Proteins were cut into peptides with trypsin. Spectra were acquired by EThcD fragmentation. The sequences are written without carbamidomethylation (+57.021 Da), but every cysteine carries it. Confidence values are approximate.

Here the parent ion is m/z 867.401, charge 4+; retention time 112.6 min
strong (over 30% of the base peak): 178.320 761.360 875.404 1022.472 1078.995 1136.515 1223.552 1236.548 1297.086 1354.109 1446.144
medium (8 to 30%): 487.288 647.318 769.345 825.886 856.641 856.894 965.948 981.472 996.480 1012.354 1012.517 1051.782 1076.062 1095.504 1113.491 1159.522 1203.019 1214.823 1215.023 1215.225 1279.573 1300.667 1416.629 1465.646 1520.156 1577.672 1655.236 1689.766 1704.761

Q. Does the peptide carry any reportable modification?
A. No, there is none to report.

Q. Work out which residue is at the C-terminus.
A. Arginine (R).

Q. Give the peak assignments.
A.
m/z 996.48: z8+
m/z 769.35: z13++
m/z 825.89: z14++ +L
m/z 1159.52: z20++
m/z 1223.55: z21++ +Q
m/z 1297.09: z22++ +F
m/z 1354.11: z23++ +N
m/z 1051.78: z27+++
m/z 487.29: c5+
m/z 647.32: c6+ +C
m/z 761.36: c7+ +N
m/z 875.40: c8+ +N
m/z 1022.47: c9+ +F
m/z 1279.57: c11+ +QE
m/z 1416.63: c12+ +H
m/z 965.95: c17++
m/z 1079.00: c19++ +EP
m/z 1136.52: c20++ +D
m/z 1236.55: c22++ +AE
m/z 1465.65: c26++
m/z 1655.24: c29++ +HLE

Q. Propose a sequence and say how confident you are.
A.
1. LLADGCNNFQEHCIAGLEPDAEQMAQHLER (90%)

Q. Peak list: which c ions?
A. c5, c6, c7, c8, c9, c11, c12, c17, c19, c20, c22, c26 and c29.